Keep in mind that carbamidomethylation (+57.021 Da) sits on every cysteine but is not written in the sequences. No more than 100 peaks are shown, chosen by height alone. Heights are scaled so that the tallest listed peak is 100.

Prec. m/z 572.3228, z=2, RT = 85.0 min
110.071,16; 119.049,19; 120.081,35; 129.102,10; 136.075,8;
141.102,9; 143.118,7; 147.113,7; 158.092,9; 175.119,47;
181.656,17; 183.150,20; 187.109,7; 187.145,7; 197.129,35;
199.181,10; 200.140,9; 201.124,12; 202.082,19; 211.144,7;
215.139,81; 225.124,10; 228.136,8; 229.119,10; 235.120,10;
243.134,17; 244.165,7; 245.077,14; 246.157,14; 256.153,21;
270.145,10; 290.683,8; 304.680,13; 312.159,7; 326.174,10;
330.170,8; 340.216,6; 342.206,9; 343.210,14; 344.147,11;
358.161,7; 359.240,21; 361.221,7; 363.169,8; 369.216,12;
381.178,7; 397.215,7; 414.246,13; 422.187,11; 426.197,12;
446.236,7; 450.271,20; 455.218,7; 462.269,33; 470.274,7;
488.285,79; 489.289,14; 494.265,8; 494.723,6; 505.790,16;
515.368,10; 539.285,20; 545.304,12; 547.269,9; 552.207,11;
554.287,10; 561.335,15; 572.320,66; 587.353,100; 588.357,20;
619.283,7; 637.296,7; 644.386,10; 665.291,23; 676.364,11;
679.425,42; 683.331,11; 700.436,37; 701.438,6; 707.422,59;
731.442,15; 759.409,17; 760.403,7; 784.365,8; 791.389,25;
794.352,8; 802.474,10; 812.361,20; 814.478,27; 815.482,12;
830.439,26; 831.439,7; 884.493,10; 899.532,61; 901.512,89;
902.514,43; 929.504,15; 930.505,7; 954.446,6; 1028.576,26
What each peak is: y1 +R = 175.119, y2 +A = 246.157, y3 +L = 359.240, y4 +E = 488.285, y5 +V = 587.353, y6 +L = 700.436, y7 +N = 814.478, y8 +S = 901.512, b2 +EL = 243.134, b3 +S = 330.170, y1-17 = 158.092, y4-18 = 470.274, y6-17(2+) = 342.206, y8-17 = 884.493, b2-18 = 225.124, b3-18 = 312.159, b4-18 = 426.197, b5-18 = 539.285, a2 = 215.139, parent(2+) = 572.320, y4 M+1 = 489.289, y5 M+1 = 588.357, y6 M+1 = 701.438, y7 M+1 = 815.482, y8 M+1 = 902.514
Call: ELSNLVELAR
Certainty: 0.99
Mods: none | Molecular formula: C49H86N14O17 | Monoisotopic mass: 1142.6295 Da | Error: +1.3 ppm | Protein: Acyl-CoA dehydrogenase IpdE1 (ipdE1, I6Y3V5) | Organism: Mycobacterium tuberculosis | Stretches of unproven order: E1-L2
Probably co-isolated: HPDSDIFLDDVTVSR/3 at m/z 572.61, with b2 = 235.120, y3 = 361.221, y4 = 462.269, b5 = 552.207, y5 = 561.335, b6 = 665.291, y6 = 676.364, y7 = 791.389, b7 = 812.361

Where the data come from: The sample analysed here came from Mycobacterium tuberculosis H37Rv. The enzyme used for digestion was trypsin. Measured on Orbitrap Eclipse.